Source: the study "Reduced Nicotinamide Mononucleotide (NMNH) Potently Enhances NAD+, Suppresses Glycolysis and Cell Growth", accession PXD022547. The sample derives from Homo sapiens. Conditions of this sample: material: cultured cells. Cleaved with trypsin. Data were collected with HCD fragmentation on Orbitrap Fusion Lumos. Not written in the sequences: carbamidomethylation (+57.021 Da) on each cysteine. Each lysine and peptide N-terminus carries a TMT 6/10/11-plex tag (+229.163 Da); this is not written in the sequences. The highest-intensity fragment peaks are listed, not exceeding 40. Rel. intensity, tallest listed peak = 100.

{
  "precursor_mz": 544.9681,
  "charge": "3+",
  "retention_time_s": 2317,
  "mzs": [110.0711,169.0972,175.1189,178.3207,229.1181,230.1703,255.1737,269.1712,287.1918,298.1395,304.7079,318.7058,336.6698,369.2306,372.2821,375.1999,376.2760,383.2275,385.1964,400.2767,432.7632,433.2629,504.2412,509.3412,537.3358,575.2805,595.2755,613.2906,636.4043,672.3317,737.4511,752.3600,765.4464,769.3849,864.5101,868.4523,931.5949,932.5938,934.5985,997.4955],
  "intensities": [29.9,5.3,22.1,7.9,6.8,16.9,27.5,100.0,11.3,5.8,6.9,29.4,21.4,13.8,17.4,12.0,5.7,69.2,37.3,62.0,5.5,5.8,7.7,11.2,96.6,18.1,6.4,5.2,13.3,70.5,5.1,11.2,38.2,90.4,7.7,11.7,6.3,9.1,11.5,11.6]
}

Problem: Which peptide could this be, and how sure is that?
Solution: GIHVEVPPAEAER
ID confidence: 0.99

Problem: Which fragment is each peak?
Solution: 175.1189 is y1 +R; 375.1999 is y3 +AE; 504.2412 is y4 +E; 575.2805 is y5 +A; 672.3317 is y6 +P; 336.6698 is y6++; 769.3849 is y7 +P; 385.1964 is y7++; 868.4523 is y8 +V; 997.4955 is y9 +E; 287.1918 is b1 +G; 400.2767 is b2 +I; 537.3358 is b3 +H; 269.1712 is b3++; 636.4043 is b4 +V; 318.7058 is b4++; 765.4464 is b5 +E; 383.2275 is b5++; 864.5101 is b6 +V; 432.7632 is b6++; 752.3600 is y7-NH3; 372.2821 is a2; 509.3412 is a3; 737.4511 is a5; 169.0972 is internal-PA; 229.1181 is internal-VE; 298.1395 is internal-PAE; 595.2755 is internal-PPAEAE; 110.0711 is imm(H); 230.1703 is intact tag; 433.2629 is b6++ isotope

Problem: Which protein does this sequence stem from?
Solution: Electron transfer flavoprotein subunit beta (ETFB, P38117), residues 86 to 98.

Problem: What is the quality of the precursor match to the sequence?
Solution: By calculation the m/z is 544.9684, which means an error of -0.6 ppm.

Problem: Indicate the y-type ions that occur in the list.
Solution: y1, y3, y4, y5, y6, y7, y8 and y9.

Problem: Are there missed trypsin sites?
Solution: No site was missed.